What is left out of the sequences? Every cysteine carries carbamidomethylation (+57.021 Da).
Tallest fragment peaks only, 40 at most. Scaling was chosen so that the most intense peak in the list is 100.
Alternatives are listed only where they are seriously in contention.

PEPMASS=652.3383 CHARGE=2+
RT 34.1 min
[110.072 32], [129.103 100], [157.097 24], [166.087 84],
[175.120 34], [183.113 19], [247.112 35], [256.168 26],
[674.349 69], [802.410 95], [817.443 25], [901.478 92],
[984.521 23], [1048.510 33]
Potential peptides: {"GVVM[Oxidation]VQAEVAER": "high, 99%"}
Precursor error: +1.4 ppm
Measured neutral mass: 1302.662 Da
Residues whose order the peaks leave open: G1-V2, A7-E11
Marked peaks:
| m/z | ion |
|---|---|
| 129.103 | a2 |
| 157.097 | b2 |
| 175.120 | y1 |
| 247.112 | int VM[Oxidation] |
| 256.168 | b3 |
| 674.349 | y6 |
| 802.410 | y7 |
| 901.478 | y8 |
| 984.521 | y9-CH4SO |
| 1048.510 | y9 |

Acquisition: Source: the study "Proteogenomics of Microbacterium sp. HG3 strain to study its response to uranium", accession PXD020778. organism=Microbacterium sp. The sample: strain: HG3. Protease: trypsin. Measurements were performed with Q Exactive HF as the instrument.